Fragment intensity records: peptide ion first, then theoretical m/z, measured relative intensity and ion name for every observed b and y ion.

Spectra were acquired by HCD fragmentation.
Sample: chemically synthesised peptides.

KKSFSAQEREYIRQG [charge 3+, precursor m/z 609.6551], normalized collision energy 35
(129.102, 0.456) (b2^2+)
(204.098, 0.018) (y2)
(257.197, 0.064) (b2)
(344.229, 0.012) (b3)
(360.199, 0.022) (y3)
(461.249, 0.041) (y7^2+)
(473.283, 0.011) (y4)
(491.298, 0.004) (b4)
(578.330, 0.003) (b5)
(589.799, 0.010) (y9^2+)
(596.309, 0.008) (b10^2+)
(625.318, 0.026) (y10^2+)
(636.346, 0.028) (y5)
(668.834, 0.084) (y11^2+)
(677.841, 0.008) (b11^2+)
(734.383, 0.015) (b12^2+)
(742.368, 0.156) (y12^2+)
(765.389, 0.026) (y6)
(785.884, 1.000) (y13^2+)
(812.434, 0.005) (b13^2+)
(849.932, 0.414) (y14^2+)
(906.468, 0.007) (b8)

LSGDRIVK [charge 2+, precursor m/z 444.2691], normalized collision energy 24
(147.113, 0.938) (y1)
(201.123, 0.259) (b2)
(246.181, 0.101) (y2)
(321.682, 0.079) (b6^2+)
(344.211, 0.112) (y6^2+)
(373.172, 0.053) (b4)
(387.727, 0.309) (y7^2+)
(515.366, 0.056) (y4)
(642.357, 0.096) (b6)
(687.415, 0.412) (y6)
(741.425, 0.654) (b7)
(774.447, 1.000) (y7)

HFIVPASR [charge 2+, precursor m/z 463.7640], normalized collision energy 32
(175.119, 0.104) (y1)
(215.624, 0.011) (y4^2+)
(262.151, 0.014) (y2)
(265.158, 0.004) (y5^2+)
(285.135, 0.668) (b2)
(297.674, 0.002) (b5^2+)
(333.188, 0.010) (y3)
(333.192, 0.010) (b6^2+)
(398.219, 0.118) (b3)
(430.241, 0.409) (y4)
(497.287, 0.060) (b4)
(529.309, 0.330) (y5)
(642.393, 1.000) (y6)
(665.377, 0.007) (b6)
(752.409, 0.003) (b7)
(789.462, 0.695) (y7)

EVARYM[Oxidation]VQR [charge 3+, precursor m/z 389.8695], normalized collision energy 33
(175.119, 0.818) (y1)
(201.627, 0.013) (y3^2+)
(275.144, 0.030) (y4^2+)
(303.178, 0.788) (y2)
(356.676, 0.020) (y5^2+)
(402.246, 0.876) (y3)
(434.727, 0.341) (y6^2+)
(470.245, 1.000) (y7^2+)
(519.779, 0.092) (y8^2+)
(549.281, 0.107) (y4)
(712.345, 0.138) (y5)

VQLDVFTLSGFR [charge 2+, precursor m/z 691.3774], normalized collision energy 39
(175.119, 0.197) (y1)
(228.134, 0.859) (b2)
(322.187, 0.032) (y2)
(341.218, 0.052) (b3)
(379.209, 0.094) (y3)
(456.245, 0.084) (b4)
(466.241, 0.190) (y4)
(579.325, 0.168) (y5)
(680.373, 0.354) (y6)
(827.441, 0.721) (y7)
(926.509, 0.650) (y8)
(1041.536, 0.669) (y9)
(1154.620, 1.000) (y10)
(1282.679, 0.023) (y11)

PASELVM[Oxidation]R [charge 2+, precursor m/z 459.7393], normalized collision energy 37
(169.097, 1.000) (b2)
(175.119, 0.700) (y1)
(256.129, 0.274) (b3)
(385.172, 0.118) (b4)
(421.223, 0.117) (y3)
(534.307, 0.212) (y4)
(663.349, 0.125) (y5)
(750.381, 0.398) (y6)
(821.419, 0.521) (y7)

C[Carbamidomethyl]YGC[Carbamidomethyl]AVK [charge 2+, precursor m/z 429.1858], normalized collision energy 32
(147.113, 0.524) (y1)
(246.181, 0.222) (y2)
(317.218, 0.155) (y3)
(349.171, 0.034) (y6^2+)
(381.123, 0.120) (b3)
(477.249, 0.128) (y4)
(534.270, 1.000) (y5)
(697.334, 0.470) (y6)
(711.259, 0.224) (b6)

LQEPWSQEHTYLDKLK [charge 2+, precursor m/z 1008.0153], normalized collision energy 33
(147.113, 0.093) (y1)
(242.150, 0.667) (b2)
(260.197, 0.179) (y2)
(371.193, 0.254) (b3)
(388.292, 0.253) (y3)
(468.245, 0.024) (b4)
(503.319, 0.123) (y4)
(616.403, 0.086) (y5)
(637.841, 0.007) (y10^2+)
(654.325, 0.027) (b5)
(681.357, 0.115) (y11^2+)
(700.318, 0.009) (b11^2+)
(741.357, 0.062) (b6)
(774.396, 0.113) (y12^2+)
(779.466, 0.116) (y6)
(822.923, 1.000) (y13^2+)
(869.415, 0.094) (b7)
(878.420, 0.339) (b14^2+)
(880.514, 0.156) (y7)
(887.444, 0.183) (y14^2+)
(934.963, 0.068) (b15^2+)
(951.473, 0.024) (y15^2+)
(998.458, 0.030) (b8)
(1017.573, 0.201) (y8)
(1135.517, 0.039) (b9)
(1146.615, 0.142) (y9)
(1236.564, 0.037) (b10)
(1274.674, 0.083) (y10)
(1361.706, 0.245) (y11)
(1399.628, 0.027) (b11)
(1512.712, 0.039) (b12)
(1547.785, 0.076) (y12)
(1644.838, 0.302) (y13)
(1755.834, 0.042) (b14)
(1773.881, 0.067) (y14)

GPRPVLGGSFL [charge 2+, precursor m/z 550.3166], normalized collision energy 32
(132.102, 0.167) (y1)
(279.170, 0.365) (y2)
(310.698, 0.016) (b6^2+)
(311.183, 0.105) (b3)
(339.208, 0.038) (b7^2+)
(366.202, 0.008) (y3)
(367.719, 0.046) (b8^2+)
(411.235, 0.110) (b9^2+)
(480.245, 0.009) (y5)
(484.769, 0.022) (b10^2+)
(507.304, 0.127) (b5)
(620.388, 0.268) (b6)
(677.409, 0.119) (b7)
(734.431, 0.262) (b8)
(789.451, 0.015) (y8)
(821.463, 1.000) (b9)
(968.531, 0.352) (b10)

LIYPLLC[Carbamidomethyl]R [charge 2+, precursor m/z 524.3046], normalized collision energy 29
(175.119, 0.035) (y1)
(227.175, 0.554) (b2)
(329.689, 0.330) (y5^2+)
(335.150, 0.015) (y2)
(390.239, 0.036) (b3)
(411.221, 0.497) (y6^2+)
(448.234, 0.069) (y3)
(487.292, 0.012) (b4)
(561.318, 0.116) (y4)
(658.370, 1.000) (y5)
(821.434, 0.937) (y6)
(934.518, 0.040) (y7)

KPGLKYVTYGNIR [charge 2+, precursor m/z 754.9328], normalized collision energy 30
(175.119, 0.199) (y1)
(226.155, 0.204) (b2)
(396.261, 0.232) (b4)
(524.355, 0.146) (b5)
(642.359, 0.105) (y11^2+)
(690.885, 1.000) (y12^2+)
(723.378, 0.417) (y6)
(786.487, 0.076) (b7)
(822.447, 0.343) (y7)
(985.510, 0.789) (y8)
(1113.605, 0.378) (y9)
(1226.689, 0.111) (y10)
(1283.711, 0.314) (y11)
(1380.763, 0.218) (y12)